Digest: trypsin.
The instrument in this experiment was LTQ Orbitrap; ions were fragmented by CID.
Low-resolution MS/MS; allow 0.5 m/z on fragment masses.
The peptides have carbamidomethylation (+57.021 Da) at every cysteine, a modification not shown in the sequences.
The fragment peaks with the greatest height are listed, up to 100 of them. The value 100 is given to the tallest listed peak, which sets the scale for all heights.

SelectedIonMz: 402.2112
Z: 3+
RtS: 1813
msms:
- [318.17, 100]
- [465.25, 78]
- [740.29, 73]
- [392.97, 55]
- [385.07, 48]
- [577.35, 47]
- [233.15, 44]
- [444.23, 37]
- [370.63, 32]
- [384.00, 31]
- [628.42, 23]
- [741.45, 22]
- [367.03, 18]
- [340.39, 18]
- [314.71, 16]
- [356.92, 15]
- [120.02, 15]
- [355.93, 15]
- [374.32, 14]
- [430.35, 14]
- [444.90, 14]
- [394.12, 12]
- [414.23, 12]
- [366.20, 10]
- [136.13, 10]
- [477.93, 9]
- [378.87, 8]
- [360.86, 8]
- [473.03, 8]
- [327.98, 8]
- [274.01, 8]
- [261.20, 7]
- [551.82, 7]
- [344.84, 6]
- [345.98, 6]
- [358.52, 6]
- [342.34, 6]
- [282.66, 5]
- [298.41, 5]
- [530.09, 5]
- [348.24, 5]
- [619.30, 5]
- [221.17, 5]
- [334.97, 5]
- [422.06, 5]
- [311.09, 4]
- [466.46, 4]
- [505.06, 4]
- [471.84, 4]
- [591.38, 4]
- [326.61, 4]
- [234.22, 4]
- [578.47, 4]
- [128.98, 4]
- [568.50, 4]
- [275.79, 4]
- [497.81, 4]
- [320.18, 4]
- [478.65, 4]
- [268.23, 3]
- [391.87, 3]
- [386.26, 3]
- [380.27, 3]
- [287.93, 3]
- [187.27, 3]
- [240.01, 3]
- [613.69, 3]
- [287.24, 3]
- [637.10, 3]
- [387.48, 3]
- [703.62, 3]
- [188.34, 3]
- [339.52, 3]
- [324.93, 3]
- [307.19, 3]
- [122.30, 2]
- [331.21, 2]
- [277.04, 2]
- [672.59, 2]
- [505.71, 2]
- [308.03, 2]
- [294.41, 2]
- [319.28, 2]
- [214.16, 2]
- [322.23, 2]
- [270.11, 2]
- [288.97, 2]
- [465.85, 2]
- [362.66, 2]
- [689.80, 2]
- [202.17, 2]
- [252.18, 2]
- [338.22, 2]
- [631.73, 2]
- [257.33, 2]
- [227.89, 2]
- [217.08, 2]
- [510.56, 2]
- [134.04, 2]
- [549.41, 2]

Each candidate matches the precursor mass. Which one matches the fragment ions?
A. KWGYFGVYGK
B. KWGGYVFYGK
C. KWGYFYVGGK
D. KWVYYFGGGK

Choice D, KWVYYFGGGK. In terms of matched b and y ions, the counts are 7 for A, 7 for B, 5 for C and 14 for D.

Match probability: 99%
What each peak is: imm(F) at 120.02 | imm(Y) at 136.13 | y5^2 at 233.15 | y3 at 261.20 | y6^2 at 314.71 | y4 at 318.17 | b5^2 at 370.63 | b3 at 414.23 | b6^2 at 444.23 | y5 at 465.25 | b4 at 577.35 | b4 13C at 578.47 | y6 at 628.42 | b5 at 740.29 | b5 13C at 741.45